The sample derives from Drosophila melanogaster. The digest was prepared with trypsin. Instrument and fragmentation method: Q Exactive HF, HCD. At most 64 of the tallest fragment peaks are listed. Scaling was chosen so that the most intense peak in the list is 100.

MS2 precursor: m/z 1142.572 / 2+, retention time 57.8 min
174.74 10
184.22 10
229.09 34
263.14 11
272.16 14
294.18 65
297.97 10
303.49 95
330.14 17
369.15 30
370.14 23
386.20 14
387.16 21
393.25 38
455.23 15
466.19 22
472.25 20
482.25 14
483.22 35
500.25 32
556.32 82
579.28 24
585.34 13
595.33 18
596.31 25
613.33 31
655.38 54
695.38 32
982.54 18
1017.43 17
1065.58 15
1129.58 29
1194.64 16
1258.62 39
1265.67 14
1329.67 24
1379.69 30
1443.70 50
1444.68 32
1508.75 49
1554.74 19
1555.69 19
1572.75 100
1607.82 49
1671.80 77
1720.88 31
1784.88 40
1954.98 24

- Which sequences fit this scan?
  NNTGLLVENAEM[Oxidation]NNVVYVFK
ID confidence: near certain, 99%
Lower-ranked matches: nothing close

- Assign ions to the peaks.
  1572.75 y(13)
556.32 y(4)
1671.80 y(14)
294.18 y(2)
655.38 y(5)
1443.70 y(12)
1607.82 y(14)-CH4SO
1508.75 y(13)-CH4SO
1784.88 y(15)
1258.62 y(10)
393.25 y(3)
483.22 b(5)-NH3
229.09 b(2)
695.38 b(7)-NH3
500.25 b(5)
613.33 b(6)
369.15 b(4)-H2O
1129.58 y(9)
596.31 b(6)-NH3
1954.98 y(17)
1329.67 y(11)
370.14 b(4)-NH3
387.16 b(4)
472.25 a(5)
1555.69 y(13)-NH3
1554.74 y(13)-H2O
982.54 y(8)
595.33 b(6)-H2O
330.14 b(3)
1065.58 y(9)-CH4SO
272.16 int. TGL
482.25 b(5)-H2O
386.20 int. NTGL
585.34 a(6)
263.14 int. VY

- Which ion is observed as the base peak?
  The m/z 1572.75 peak is y(13), meaning the last 13 residues (ENAEMNNVVYVFK), charge 1+.

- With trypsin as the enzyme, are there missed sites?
  Zero missed sites.